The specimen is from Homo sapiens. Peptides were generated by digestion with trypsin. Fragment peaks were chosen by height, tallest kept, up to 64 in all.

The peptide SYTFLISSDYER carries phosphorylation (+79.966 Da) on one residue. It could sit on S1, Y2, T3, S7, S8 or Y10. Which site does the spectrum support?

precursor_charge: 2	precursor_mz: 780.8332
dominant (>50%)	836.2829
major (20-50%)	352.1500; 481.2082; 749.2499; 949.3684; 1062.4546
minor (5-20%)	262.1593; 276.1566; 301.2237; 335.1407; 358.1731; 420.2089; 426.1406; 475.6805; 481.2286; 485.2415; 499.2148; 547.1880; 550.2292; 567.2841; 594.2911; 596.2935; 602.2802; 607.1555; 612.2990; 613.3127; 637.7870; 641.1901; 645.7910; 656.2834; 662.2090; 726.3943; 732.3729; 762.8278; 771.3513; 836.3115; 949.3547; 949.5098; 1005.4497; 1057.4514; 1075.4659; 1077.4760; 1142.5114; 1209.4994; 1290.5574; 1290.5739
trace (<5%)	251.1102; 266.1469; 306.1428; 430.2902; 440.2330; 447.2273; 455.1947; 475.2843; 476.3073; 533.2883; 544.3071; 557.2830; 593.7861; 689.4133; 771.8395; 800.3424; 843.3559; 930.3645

The modification is located at Y10, i.e. SYTFLISSDY(ph)ER. Checked against y3 at 547.1880 and y4 at 662.2090: Y10 fits, no fit for S8. Compatible with y3 at 547.1880, y4 at 662.2090 and y5 at 749.2499: Y10. Not compatible: S7. The evidence from y5 at 749.2499, y6 at 836.2829 and y7 at 949.3684 fits Y10 and not T3.

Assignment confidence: 99%
Annotated peaks:
ion	m/z
y6	836.2829
b4-18	481.2082
y5	749.2499
y7	949.3684
y8	1062.4546
b3	352.1500
b5	612.2990
b5-18	594.2911
y3	547.1880
b4	499.2148
y4	662.2090
y9	1209.4994
precursor-18^2	771.8395